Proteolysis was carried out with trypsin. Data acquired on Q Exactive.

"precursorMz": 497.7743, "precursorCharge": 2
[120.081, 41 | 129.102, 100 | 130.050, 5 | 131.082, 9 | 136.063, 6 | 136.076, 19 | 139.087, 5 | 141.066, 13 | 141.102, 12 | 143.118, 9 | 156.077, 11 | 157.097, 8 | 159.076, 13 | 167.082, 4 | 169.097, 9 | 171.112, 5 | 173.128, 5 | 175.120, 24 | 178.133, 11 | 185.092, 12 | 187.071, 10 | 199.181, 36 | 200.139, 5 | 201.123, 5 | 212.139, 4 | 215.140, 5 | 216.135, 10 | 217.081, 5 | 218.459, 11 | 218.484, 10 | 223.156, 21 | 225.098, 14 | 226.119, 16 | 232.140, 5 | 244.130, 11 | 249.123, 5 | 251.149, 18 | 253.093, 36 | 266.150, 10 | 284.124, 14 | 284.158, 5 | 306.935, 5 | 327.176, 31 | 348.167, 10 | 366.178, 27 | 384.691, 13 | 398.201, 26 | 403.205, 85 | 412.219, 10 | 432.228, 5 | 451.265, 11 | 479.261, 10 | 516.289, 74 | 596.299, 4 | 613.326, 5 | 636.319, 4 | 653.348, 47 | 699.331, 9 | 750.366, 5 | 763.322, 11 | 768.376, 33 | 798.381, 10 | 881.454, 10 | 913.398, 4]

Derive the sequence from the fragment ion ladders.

With a charge of 2+, the precursor at m/z 497.7743 amounts to 993.534 Da as a neutral molecule.

y series, C-terminal residue first, counted from water plus a proton (19.018):
y1 175.120: +156.102 = R
y2 232.140: +57.020 = G
y4 403.205: +171.065 = a gap consistent with G + N
y5 516.289: +113.084 = L/I
y6 653.348: +137.059 = H
y7 768.376: +115.028 = D
y8 881.454: +113.078 = L/I
From the end of the y ladder to the whole peptide (MH+): 113.09 = L/I

Putting the steps together: LLDHL[171.065]GR. This is not a full sequence. I and L are not distinguished.

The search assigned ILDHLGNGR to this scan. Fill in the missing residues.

The gap of 171.065 is GN, calculated 171.064.
Calculated mass 993.536 Da; observed 993.534 Da.

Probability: 0.99
Identified fragments: 175.120 y1, 232.140 y2, 403.205 y4, 516.289 y5, 653.348 y6, 327.176 y6++, 768.376 y7, 384.691 y7++, 881.454 y8, 479.261 b4, 636.319 y6-NH3, 750.366 y7-H2O, 432.228 y8-H2O++, 199.181 a2, 451.265 a4, 366.178 int LDH